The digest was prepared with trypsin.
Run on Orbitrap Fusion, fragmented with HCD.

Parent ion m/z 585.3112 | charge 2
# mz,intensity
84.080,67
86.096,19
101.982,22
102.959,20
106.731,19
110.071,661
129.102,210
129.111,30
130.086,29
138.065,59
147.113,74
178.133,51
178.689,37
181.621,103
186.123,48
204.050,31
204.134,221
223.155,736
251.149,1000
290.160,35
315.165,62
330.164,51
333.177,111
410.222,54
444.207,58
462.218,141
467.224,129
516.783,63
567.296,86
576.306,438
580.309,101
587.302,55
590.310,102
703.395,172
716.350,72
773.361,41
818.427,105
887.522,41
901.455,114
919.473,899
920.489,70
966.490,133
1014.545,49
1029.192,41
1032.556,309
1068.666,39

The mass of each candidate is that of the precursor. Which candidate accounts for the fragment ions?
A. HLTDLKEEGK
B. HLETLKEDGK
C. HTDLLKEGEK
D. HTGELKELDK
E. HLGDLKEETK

The answer is A. b and y ions matched in the spectrum: 14 for A, 8 for B, 9 for C, 3 for D and 5 for E.

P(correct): 0.99
Fragment assignments: 84.08 [Imm-K-NH3] | 86.10 [Imm-L/I] | 110.07 [Imm-H] | 129.10 [y1-H2O] | 130.09 [y1-NH3] | 147.11 [y1] | 186.12 [y2-H2O] | 204.13 [y2] | 223.16 [a2] | 251.15 [b2] | 315.17 [y3-H2O] | 330.16 [int LTD] | 333.18 [y3] | 410.22 [b7-H2O²⁺] | 444.21 [y4-H2O] | 462.22 [y4] | 467.22 [b4] | 516.78 [y9²⁺] | 576.31 [precursor-H2O²⁺] | 580.31 [b5] | 590.31 [y5] | 703.40 [y6] | 818.43 [y7] | 901.46 [y8-H2O] | 919.47 [y8] | 966.49 [b8] | 1014.55 [y9-H2O] | 1032.56 [y9]